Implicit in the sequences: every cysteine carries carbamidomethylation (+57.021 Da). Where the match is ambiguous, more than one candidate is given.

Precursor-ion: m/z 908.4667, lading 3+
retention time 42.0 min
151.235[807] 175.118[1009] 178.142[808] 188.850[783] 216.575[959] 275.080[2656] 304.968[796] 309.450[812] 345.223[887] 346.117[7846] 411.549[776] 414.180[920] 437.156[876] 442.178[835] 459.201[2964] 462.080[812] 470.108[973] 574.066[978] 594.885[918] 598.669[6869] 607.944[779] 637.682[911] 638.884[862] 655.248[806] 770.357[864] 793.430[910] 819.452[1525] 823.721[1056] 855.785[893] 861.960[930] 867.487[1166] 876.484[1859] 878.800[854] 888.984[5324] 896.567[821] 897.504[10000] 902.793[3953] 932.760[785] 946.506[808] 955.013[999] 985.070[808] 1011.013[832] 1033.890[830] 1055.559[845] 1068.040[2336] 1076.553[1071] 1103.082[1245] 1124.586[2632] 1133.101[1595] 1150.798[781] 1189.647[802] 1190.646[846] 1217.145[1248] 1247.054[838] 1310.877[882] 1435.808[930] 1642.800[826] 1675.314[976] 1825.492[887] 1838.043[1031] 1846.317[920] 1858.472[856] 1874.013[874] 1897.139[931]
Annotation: y1 +R 175.118, y3 +VA 345.223, y15 2+ 897.504, y16 2+ +D 955.013, y18 2+ +NE 1076.553, y19 2+ +I 1133.101, y20 2+ +I 1189.647, y20 3+ 793.430, b2 +CN 275.080, b3 +A 346.117, b4 +I 459.201, y15-NH3 2+ 888.984, y16-NH3 2+ 946.506, y17-NH3 2+ 1011.013, y18-NH3 2+ 1068.040, y19-NH3 2+ 1124.586, b4-NH3 442.178, prec-NH3 3+ 902.793
Best hit: CNAIINEDPNARLIRELQEEVAR (90%)
Mods: only the fixed ones
Molecular formula: C113H191N37O39S
Monoisotopic mass: 2722.3821 Da
Matched intensity: 49%
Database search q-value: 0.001
Observed mass: 2722.378 Da

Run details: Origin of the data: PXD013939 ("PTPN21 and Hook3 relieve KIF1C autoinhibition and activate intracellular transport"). Sample origin: Homo sapiens. Crosslinking mass spectrometry of purified recombinant human KIF1C-GFP to probe intramolecular autoinhibitory contacts between motor domain and stalk. KIF1C was crosslinked alone at physiological salt, alone at high salt, or together with the PTPN21 FERM domain, using BS3 or EDC crosslinkers. Sample details: material: purified recombinant KIF1C-GFP; treatment: none (KIF1C alone); salt: 150 mM NaCl. Digestion of the proteins employed trypsin. Measurements were performed with Orbitrap Fusion as the instrument.